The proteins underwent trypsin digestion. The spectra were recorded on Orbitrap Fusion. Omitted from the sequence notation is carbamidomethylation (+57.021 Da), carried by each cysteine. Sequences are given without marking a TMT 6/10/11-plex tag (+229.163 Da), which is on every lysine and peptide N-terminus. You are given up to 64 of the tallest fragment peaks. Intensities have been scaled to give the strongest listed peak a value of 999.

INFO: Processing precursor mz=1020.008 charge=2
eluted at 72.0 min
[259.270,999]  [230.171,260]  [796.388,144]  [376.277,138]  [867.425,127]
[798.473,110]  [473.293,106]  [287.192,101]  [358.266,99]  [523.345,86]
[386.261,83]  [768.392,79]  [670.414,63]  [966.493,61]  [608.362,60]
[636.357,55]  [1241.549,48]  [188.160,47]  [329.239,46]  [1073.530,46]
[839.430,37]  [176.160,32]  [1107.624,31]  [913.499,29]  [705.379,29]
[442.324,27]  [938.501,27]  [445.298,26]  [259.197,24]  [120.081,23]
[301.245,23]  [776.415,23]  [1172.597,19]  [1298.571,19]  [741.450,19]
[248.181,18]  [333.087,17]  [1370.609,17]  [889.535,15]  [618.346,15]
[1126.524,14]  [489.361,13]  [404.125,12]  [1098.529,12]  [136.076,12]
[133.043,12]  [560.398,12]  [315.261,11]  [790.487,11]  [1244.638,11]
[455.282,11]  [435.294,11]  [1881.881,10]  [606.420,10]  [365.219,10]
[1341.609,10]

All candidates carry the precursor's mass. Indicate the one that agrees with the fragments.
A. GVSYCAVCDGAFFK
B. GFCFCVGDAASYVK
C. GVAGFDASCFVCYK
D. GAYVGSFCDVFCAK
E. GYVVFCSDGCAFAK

GVSYCAVCDGAFFK, candidate A. Matching b and y ions: 18 for A, 2 for B, 4 for C, 2 for D and 2 for E.

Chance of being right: 0.99
Peak assignments: 376.28 (y1 +K), 523.35 (y2 +F), 670.41 (y3 +F), 741.45 (y4 +A), 798.47 (y5 +G), 913.50 (y6 +D), 1073.53 (y7 +C), 1172.60 (y8 +V), 287.19 (b1 +G), 386.26 (b2 +V), 473.29 (b3 +S), 636.36 (b4 +Y), 796.39 (b5 +C), 867.43 (b6 +A), 966.49 (b7 +V), 1126.52 (b8 +C), 1241.55 (b9 +D), 1298.57 (b10 +G), 455.28 (b3-H2O), 618.35 (b4-H2O), 259.20 (a1), 358.27 (a2), 445.30 (a3), 608.36 (a4), 768.39 (a5), 839.43 (a6), 938.50 (a7), 1098.53 (a8), 333.09 (internal CDG), 404.13 (internal CDGA), 120.08 (F immonium), 133.04 (C(cam) immonium), 136.08 (Y immonium), 230.17 (intact tag)